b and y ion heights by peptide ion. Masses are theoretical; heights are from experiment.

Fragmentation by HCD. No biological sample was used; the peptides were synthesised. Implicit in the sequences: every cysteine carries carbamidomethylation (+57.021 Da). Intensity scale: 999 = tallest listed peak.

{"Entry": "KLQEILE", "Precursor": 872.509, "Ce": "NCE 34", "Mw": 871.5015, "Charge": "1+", "peakList": {"148.060": [60, "y1"],"242.186": [240, "b2"],"261.145": [200, "y2"],"370.245": [559, "b3"],"374.229": [40, "y3"],"499.287": [569, "b4"],"503.271": [20, "y4"],"612.372": [999, "b5"],"631.330": [70, "y5"],"725.456": [480, "b6"]}}

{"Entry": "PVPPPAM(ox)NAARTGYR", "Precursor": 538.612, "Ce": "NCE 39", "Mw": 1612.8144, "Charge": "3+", "peakList": {"175.119": [166, "y1"],"197.128": [216, "b2"],"395.204": [50, "y3"],"454.738": [50, "y8++"],"496.251": [150, "y4"],"528.256": [50, "y9++"],"563.775": [133, "y10++"],"610.316": [17, "b12++"],"612.301": [999, "y11++"],"660.828": [583, "y12++"],"706.359": [33, "b7"],"709.354": [333, "y13++"],"891.439": [17, "b9"]}}

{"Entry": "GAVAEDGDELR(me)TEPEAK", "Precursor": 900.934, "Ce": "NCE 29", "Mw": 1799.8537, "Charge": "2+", "peakList": {"147.113": [120, "y1"],"218.150": [519, "y2"],"228.134": [509, "b3"],"299.171": [140, "b4"],"428.214": [100, "b5"],"444.245": [749, "y4"],"543.241": [90, "b6"],"629.817": [659, "y11++"],"674.336": [100, "y6"],"687.331": [270, "y12++"],"715.289": [80, "b8"],"751.852": [260, "y13++"],"787.371": [629, "y14++"],"836.905": [460, "y15++"],"957.536": [140, "y8"],"1086.579": [300, "y9"],"1201.606": [100, "y10"],"1258.627": [430, "y11"],"1357.623": [999, "b13"],"1373.654": [480, "y12"],"1502.697": [220, "y13"],"1573.734": [340, "y14"],"1583.718": [430, "b15"]}}

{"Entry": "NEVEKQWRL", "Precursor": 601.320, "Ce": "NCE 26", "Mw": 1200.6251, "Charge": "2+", "peakList": {"244.093": [749, "b2"],"343.161": [500, "b3"],"479.777": [749, "y7++"],"535.773": [250, "b8++"],"544.298": [250, "y8++"],"602.341": [500, "y4"],"730.436": [500, "y5"],"859.478": [999, "y6"],"958.547": [749, "y7"]}}

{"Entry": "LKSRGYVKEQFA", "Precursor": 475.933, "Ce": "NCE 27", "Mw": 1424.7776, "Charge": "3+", "peakList": {"237.123": [110, "y2"],"242.186": [70, "b2"],"365.182": [10, "y3"],"402.740": [40, "b7++"],"466.787": [30, "b8++"],"531.309": [60, "b9++"],"549.291": [10, "y9++"],"592.807": [999, "y10++"],"595.338": [360, "b10++"],"622.320": [40, "y5"],"656.854": [639, "y11++"],"668.872": [110, "b11++"],"721.388": [20, "y6"],"804.473": [20, "b7"]}}

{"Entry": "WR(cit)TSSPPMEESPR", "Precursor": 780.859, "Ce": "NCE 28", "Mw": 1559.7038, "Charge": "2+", "peakList": {"272.172": [40, "y2"],"344.172": [250, "b2"],"359.204": [70, "y3"],"445.219": [90, "b3"],"471.721": [280, "y8++"],"488.246": [50, "y4"],"515.237": [40, "y9++"],"617.289": [10, "y5"],"619.283": [10, "b5"],"748.329": [10, "y6"],"845.382": [150, "y7"],"942.435": [899, "y8"],"1029.467": [210, "y9"],"1116.499": [330, "y10"],"1217.547": [999, "y11"]}}

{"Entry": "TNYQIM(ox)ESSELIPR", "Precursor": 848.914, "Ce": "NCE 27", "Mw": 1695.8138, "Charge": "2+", "peakList": {"175.119": [50, "y1"],"216.098": [430, "b2"],"272.172": [999, "y2"],"379.161": [210, "b3"],"385.256": [220, "y3"],"498.340": [90, "y4"],"507.220": [200, "b4"],"595.808": [50, "y10++"],"620.304": [120, "b5"],"627.382": [60, "y5"],"659.837": [30, "y11++"],"714.414": [140, "y6"],"741.369": [120, "y12++"],"767.339": [30, "b6"],"801.446": [270, "y7"],"896.382": [20, "b7"],"930.489": [320, "y8"],"983.414": [20, "b8"],"1077.525": [709, "y9"],"1190.609": [500, "y10"],"1199.489": [30, "b10"],"1312.573": [60, "b11"],"1318.667": [200, "y11"],"1425.657": [40, "b12"],"1481.730": [80, "y12"]}}

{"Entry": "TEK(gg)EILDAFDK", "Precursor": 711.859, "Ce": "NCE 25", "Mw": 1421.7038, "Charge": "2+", "peakList": {"147.113": [60, "y1"],"231.098": [150, "b2"],"262.140": [110, "y2"],"409.208": [90, "y3"],"473.235": [310, "b3"],"480.245": [200, "y4"],"595.272": [250, "y5"],"596.814": [999, "y9++"],"602.278": [150, "b4"],"661.335": [100, "y10++"],"708.356": [410, "y6"],"715.362": [160, "b5"],"821.440": [340, "y7"],"828.446": [110, "b6"],"943.473": [80, "b7"],"950.483": [519, "y8"],"1014.510": [60, "b8"],"1161.579": [60, "b9"],"1192.621": [270, "y9"],"1276.606": [40, "b10"]}}